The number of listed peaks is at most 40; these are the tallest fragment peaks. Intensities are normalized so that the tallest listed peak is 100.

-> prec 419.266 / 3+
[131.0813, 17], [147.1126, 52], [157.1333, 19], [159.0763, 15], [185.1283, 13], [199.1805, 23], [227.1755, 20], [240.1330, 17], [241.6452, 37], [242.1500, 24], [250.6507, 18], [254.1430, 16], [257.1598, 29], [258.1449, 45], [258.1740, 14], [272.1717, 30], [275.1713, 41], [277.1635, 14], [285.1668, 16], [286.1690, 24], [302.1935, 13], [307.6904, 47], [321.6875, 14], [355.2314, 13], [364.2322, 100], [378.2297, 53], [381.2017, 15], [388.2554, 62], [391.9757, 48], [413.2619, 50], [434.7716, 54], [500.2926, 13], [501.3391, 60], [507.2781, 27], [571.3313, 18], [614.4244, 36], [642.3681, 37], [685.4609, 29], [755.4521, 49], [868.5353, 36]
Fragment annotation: SA-28 internal 131.0813, y_1 147.1126, AL-28 internal 157.1333, SA internal 159.0763, AL internal 185.1283, LI-28 internal 199.1805, LI internal 227.1755, b_4-18(2+) 241.6452, IQ internal 242.1500, b_4(2+) 250.6507, y_2-18 257.1598, y_2-17 258.1449, y_2 275.1713, b_5-18(2+) 277.1635, b_2 285.1668, b_5(2+) 286.1690, b_6(2+) 321.6875, IIQ internal 355.2314, b_7(2+) 378.2297, y_3 388.2554, b_3 413.2619, b_8(2+) 434.7716, b_4 500.2926, y_4 501.3391, b_5 571.3313, y_5 614.4244, b_6 642.3681, y_6 685.4609, b_7 755.4521, b_8 868.5353
ID: RQKSAALIIQK [confident]
Modified residues: none; Intensity explained: 74%; Backbone bonds with an ion: 9 of 10; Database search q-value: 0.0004; Protein's organism: Homo sapiens

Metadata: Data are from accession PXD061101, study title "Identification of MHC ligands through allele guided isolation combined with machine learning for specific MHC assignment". The sample was sourced from Homo sapiens. Conditions of this sample: strain: LP-1; material: cell line MHC class I immunopeptides; extract: 50% acetonitrile C18 elution. Which protease was used? None; the peptides were measured undigested. Fragmentation: HCD; instrument: Q Exactive.